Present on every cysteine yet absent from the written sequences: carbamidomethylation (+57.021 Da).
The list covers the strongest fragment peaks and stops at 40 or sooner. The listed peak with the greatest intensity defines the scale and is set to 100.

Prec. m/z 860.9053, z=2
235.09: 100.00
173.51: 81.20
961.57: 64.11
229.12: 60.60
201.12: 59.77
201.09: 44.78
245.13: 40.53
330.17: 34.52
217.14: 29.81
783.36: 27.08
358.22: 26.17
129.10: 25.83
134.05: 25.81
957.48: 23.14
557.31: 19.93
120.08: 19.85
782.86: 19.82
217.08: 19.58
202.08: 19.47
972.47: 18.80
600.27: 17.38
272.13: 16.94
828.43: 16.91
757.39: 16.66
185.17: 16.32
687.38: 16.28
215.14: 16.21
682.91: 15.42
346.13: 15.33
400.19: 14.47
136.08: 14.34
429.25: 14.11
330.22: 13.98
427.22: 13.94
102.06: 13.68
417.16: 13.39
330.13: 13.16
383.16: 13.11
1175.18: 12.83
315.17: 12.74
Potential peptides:
#1 DLTPFIAQAEAEAETD (90%)
Modifications: none | Molecular formula: C74H113N17O30 | Calculated monoisotopic mass: 1719.7839 Da | Protein: Glycine--tRNA ligase 1, mitochondrial (GRS1, P38088) | Precursor neutral mass: 1719.796 Da
Labelled peaks: [(134.05, "y1"), (235.09, "y2"), (229.12, "b2"), (330.17, "b3"), (427.22, "b4"), (687.38, "b6"), (217.08, "y2-H2O"), (346.13, "y3-H2O"), (417.16, "y4-H2O"), (201.12, "a2"), (272.13, "internal-AEA"), (330.13, "internal-EAE"), (358.22, "internal-PFI"), (400.19, "internal-AQAE"), (429.25, "internal-PFIA"), (557.31, "internal-PFIAQ"), (102.06, "imm(E)"), (120.08, "imm(F)")]

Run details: The sample derives from Saccharomyces cerevisiae. Conditions of this sample: method: nano C18 LC, Orbitrap Fusion DDA, label-free. Digested with trypsin. Acquired with HCD fragmentation.